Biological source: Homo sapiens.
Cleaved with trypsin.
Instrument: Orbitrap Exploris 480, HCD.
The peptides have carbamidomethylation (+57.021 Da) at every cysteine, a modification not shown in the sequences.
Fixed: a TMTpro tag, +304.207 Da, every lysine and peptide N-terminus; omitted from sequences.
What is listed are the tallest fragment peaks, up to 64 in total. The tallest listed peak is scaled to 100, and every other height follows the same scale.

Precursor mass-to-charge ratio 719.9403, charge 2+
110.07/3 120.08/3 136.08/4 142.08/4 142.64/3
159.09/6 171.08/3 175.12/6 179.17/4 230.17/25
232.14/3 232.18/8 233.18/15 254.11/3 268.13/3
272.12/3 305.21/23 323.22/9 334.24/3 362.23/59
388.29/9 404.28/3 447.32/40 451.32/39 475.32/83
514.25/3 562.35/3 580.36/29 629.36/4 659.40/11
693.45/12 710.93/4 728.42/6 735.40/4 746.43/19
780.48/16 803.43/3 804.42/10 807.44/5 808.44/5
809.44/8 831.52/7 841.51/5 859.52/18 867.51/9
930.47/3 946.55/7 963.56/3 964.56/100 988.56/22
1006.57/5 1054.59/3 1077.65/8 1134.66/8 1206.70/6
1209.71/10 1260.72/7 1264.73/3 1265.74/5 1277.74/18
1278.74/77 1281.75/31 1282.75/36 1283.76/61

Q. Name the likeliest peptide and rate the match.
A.
- GLPSSIEK [0.99]

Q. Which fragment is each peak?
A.
254.11 internal PSS-18
272.12 internal PSS
305.21 intact tag
334.24 a1
362.23 b1
447.32 a2
451.32 y1
475.32 b2
514.25 internal PSSIE
562.35 y2-18
580.36 y2
659.40 b4
693.45 y3
710.93 precursor-18^2+
728.42 b5-18
746.43 b5
780.48 y4
831.52 a6
841.51 b6-18
859.52 b6
867.51 y5
946.55 y6-18
964.56 y6
988.56 b7
1077.65 y7